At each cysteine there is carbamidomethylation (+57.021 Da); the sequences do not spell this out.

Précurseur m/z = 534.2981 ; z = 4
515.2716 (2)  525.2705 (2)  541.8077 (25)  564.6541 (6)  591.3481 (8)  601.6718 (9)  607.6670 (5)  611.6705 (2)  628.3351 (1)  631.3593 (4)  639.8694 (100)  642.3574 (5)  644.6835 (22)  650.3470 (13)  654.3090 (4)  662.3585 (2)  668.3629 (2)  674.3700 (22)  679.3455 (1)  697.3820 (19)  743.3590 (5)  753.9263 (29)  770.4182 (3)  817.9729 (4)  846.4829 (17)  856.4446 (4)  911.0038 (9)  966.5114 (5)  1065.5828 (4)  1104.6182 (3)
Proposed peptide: LAEEGKLDPVVGRQPQIER
Reliability: 99%
Not ruled out: none close
PTMs: none
Formula: C92H156N28O30
Share of listed intensity explained: 80%
Bonds covered: 11 of 18
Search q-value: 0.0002
Neutral mass: 2133.163 Da
What each peak is: y_9²⁺ = 541.8077 | y_15³⁺ = 564.6541 | y_10²⁺ = 591.3481 | y_16³⁺ = 607.6670 | b_6 = 628.3351 | y_11-NH3²⁺ = 631.3593 | y_11²⁺ = 639.8694 | y_5 = 642.3574 | y_18³⁺ = 674.3700 | y_12²⁺ = 697.3820 | y_13²⁺ = 753.9263 | y_6 = 770.4182 | y_14²⁺ = 817.9729 | y_15²⁺ = 846.4829 | b_8 = 856.4446 | y_16²⁺ = 911.0038 | y_8-NH3 = 966.5114 | y_9-NH3 = 1065.5828

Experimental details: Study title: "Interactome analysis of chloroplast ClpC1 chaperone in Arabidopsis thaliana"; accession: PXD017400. The biological source of the sample is Arabidopsis thaliana. Experimental condition: material: rosette leaf, StrepTactin affinity eluate. The protease used was trypsin. Data were collected on Q Exactive.